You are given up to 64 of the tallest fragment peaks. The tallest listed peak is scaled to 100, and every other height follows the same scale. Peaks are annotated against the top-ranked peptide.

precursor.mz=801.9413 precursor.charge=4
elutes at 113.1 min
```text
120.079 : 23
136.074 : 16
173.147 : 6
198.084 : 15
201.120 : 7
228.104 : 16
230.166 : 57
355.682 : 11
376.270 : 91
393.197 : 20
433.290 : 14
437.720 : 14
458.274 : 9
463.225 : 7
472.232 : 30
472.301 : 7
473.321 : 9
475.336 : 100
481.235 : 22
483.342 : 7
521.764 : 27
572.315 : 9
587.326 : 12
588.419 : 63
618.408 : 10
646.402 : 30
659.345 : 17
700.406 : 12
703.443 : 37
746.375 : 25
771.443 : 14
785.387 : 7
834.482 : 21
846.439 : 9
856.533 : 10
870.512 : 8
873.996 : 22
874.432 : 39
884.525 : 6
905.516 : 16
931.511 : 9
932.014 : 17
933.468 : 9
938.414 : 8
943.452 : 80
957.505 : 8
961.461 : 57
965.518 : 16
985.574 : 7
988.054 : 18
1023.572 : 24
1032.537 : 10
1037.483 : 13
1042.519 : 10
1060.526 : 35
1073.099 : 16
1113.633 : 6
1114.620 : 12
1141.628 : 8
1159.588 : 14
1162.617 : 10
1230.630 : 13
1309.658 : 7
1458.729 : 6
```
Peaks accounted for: 376.270 is y1; 475.336 is y2; 588.419 is y3; 703.443 is y4; 834.482 is y5; 905.516 is y6; 1162.617 is y8; 873.996 is y11^2; 931.511 is y12^2; 988.054 is y13^2; 1023.572 is y14^2; 1073.099 is y15^2; 458.274 is b2; 572.315 is b3; 659.345 is b4; 746.375 is b5; 874.432 is b7; 961.461 is b8; 1060.526 is b9; 1159.588 is b10; 1230.630 is b11; 1458.729 is b13; 965.518 is b15^2; 1113.633 is y16-H2O^2; 785.387 is b6-H2O; 943.452 is b8-H2O; 1042.519 is b9-H2O; 846.439 is a7; 933.468 is a8; 1032.537 is a9; 472.301 is int NK[TMT6plex]; 587.326 is int DNK[TMT6plex]; 700.406 is int IDNK[TMT6plex]; 230.166 is tag ion; 932.014 is y12^2 iso1
First choice: [TMT6plex]-LDNSSGASVVAIDNK[TMT6plex]IEQAMDLVK[TMT6plex] (near certain)
Mods: a TMT 6/10/11-plex tag on the N-terminus, a TMT 6/10/11-plex tag on K15 and a TMT 6/10/11-plex tag on K24 | Molecular formula: C130[13C]12H241N32[15N]3O45S | Theoretical neutral mass: 3203.7680 Da | Mass error: -10.0 ppm | Share of listed intensity explained: 70% | Bond coverage: 19 of 23 | Species: Mus musculus | Measured neutral mass: 3203.736 Da | Order not shown by the fragments: L1-D2, G6-A7, N14-K15, E17-Q18

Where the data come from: Species: Mus musculus. Experimental condition: run type: fraction series; material: striatum; mixed conditions: vehicle + L-dopa and sitagliptin + L-dopa; fraction: fraction 11. Digestion enzyme: trypsin. Fragmentation was carried out by HCD, with Orbitrap Exploris 240 as the instrument.